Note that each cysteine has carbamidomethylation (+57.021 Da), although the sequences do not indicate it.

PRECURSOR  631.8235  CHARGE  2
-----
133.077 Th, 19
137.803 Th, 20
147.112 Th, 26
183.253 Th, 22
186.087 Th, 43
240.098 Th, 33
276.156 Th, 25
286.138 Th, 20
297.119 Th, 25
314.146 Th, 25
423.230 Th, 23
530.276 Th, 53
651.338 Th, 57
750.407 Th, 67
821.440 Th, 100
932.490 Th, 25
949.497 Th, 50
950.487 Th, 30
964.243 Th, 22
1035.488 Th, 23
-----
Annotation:
* 147.112 = y1
* 186.087 = b2
* 276.156 = y2
* 286.138 = internal AVD
* 297.119 = b3-NH3
* 314.146 = b3
* 423.230 = y3
* 530.276 = y9-H2O++
* 651.338 = y5
* 750.407 = y6
* 821.440 = y7
* 949.497 = y8
Sequence: ANQQAVDLFEK - very high
Calculated mass: 1261.6303 Da
Bonds covered: 8 of 10
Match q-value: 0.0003
Protein match: Exportin-2 (RvY_10545-1, A0A1D1VD53)
Neutral mass: 1261.632 Da

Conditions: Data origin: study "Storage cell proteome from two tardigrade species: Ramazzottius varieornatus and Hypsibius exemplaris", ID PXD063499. Species listed for the study: Ramazzottius varieornatus and Hypsibius exemplaris. Conditions of this sample: material: storage cells; treatment: starved 48 h. Peptides were generated by digestion with trypsin. Measured on Orbitrap Exploris 480 (HCD).